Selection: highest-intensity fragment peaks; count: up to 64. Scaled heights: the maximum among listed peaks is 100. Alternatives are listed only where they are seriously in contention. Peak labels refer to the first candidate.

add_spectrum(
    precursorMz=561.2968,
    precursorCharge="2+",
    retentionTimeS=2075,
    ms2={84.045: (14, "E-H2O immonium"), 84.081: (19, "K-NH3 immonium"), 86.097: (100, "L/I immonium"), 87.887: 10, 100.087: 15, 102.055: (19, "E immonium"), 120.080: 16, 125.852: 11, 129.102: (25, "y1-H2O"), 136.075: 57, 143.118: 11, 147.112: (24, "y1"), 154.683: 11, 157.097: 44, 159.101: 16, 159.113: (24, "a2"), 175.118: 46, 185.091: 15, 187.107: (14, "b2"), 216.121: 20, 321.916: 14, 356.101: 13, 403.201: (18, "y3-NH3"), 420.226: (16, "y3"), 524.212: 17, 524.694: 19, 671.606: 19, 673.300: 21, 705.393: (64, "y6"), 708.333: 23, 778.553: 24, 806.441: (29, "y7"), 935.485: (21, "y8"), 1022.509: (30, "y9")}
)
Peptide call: VSETALTC[Carbamidomethyl]IK - 99%
Mods: carbamidomethylation on C8
Formula: C47H84N12O17S
Calculated mass: 1120.5798 Da
Intensity explained: 50%
Observed mass: 1120.579 Da
Stretches of unproven order: A5-T7, C8-I9

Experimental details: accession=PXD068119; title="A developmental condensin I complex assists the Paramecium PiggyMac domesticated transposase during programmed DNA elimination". The sample under study is from Paramecium tetraurelia. Proteolysis: trypsin. Acquired on timsTOF Pro 2.